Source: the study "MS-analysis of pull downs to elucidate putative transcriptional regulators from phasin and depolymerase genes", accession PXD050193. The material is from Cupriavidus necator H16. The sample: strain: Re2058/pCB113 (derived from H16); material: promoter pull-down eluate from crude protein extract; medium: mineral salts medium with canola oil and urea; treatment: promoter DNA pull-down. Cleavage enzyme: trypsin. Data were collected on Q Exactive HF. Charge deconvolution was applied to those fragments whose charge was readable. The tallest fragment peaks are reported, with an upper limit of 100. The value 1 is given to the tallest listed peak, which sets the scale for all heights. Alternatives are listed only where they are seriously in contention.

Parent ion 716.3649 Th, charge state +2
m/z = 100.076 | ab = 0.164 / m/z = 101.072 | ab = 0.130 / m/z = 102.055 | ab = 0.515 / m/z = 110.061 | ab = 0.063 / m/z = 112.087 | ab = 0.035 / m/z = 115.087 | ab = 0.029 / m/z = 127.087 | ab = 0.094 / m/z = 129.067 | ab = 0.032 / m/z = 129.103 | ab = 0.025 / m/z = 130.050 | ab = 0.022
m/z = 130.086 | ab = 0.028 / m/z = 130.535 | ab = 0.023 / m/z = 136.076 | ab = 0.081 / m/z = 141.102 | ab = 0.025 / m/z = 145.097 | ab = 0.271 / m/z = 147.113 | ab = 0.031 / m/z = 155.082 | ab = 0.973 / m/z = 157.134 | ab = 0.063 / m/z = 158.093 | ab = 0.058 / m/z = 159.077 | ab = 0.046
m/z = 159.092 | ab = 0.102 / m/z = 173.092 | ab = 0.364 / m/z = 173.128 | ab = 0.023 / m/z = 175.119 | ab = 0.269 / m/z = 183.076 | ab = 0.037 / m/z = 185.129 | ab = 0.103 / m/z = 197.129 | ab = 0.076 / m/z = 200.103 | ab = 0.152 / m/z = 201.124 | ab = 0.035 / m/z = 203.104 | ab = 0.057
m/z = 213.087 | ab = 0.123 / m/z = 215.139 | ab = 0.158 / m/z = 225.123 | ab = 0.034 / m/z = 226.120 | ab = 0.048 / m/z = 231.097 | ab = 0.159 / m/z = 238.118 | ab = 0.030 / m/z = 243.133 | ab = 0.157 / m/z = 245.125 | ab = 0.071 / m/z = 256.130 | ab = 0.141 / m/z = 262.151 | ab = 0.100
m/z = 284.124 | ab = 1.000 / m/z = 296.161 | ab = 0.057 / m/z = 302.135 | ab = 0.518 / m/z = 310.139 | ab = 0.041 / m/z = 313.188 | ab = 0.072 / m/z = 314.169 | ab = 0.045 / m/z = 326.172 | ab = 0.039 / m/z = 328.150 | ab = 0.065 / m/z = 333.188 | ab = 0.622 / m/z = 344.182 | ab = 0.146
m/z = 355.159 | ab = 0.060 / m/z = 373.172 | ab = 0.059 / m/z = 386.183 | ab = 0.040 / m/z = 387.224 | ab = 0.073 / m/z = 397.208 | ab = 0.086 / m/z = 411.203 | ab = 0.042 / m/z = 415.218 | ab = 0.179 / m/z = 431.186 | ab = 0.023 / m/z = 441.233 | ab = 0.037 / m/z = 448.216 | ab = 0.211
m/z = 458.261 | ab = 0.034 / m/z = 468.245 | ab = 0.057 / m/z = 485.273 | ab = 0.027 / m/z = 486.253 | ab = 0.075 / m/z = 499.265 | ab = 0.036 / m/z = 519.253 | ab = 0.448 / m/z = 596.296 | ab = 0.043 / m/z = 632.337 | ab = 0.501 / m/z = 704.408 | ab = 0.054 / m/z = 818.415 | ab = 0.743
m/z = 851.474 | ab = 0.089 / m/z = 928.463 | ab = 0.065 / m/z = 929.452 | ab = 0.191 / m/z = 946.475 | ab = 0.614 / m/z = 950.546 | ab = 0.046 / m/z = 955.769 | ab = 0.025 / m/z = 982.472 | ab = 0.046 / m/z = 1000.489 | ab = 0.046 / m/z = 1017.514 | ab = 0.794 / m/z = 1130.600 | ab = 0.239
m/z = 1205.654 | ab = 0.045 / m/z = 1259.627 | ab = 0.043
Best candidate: ATELAQWLADASR (prob. 99%)
Monoisotopic mass: 1430.7154 Da
Explained intensity: 86%
Bonds covered: 11 of 12
From protein: Sulfurtransferase (pspE2, Q0K7R7)
Protein positions: 6-18
Neutral mass: 1430.715 Da
Residues the ladder does not order: A1-T2
Marked peaks:
- y1, 175.12
- y2, 262.15
- y3, 333.19
- y4, 448.22
- y5, 519.25
- y6, 632.34
- y7, 818.42
- y8, 946.48
- y9, 1017.51
- y10, 1130.60
- b2, 173.09
- b3, 302.14
- b4, 415.22
- b5, 486.25
- y1-NH3, 158.09
- y2-NH3, 245.13
- y4-NH3, 431.19
- y8-H2O, 928.46
- y8-NH3, 929.45
- y9-NH3, 1000.49
- b2-H2O, 155.08
- b3-H2O, 284.12
- b4-H2O, 397.21
- b5-H2O, 468.25
- a2, 145.10
- a4, 387.22
- a5, 458.26
- LA-CO internal, 157.13
- AS internal, 159.08
- LA internal, 185.13
- AQ internal, 200.10
- TE-CO internal, 203.10
- TE-H2O internal, 213.09
- EL-CO internal, 215.14
- EL-H2O internal, 225.12
- TE internal, 231.10
- EL internal, 243.13
- ELA-H2O internal, 296.16
- LAQ internal, 313.19
- ELA internal, 314.17
- TEL-H2O internal, 326.17
- TEL internal, 344.18
- AQW internal, 386.18
- LAQW internal, 499.27
- Q immonium, 101.07
- E immonium, 102.06
- R-NH3 immonium, 112.09
- W immonium, 159.09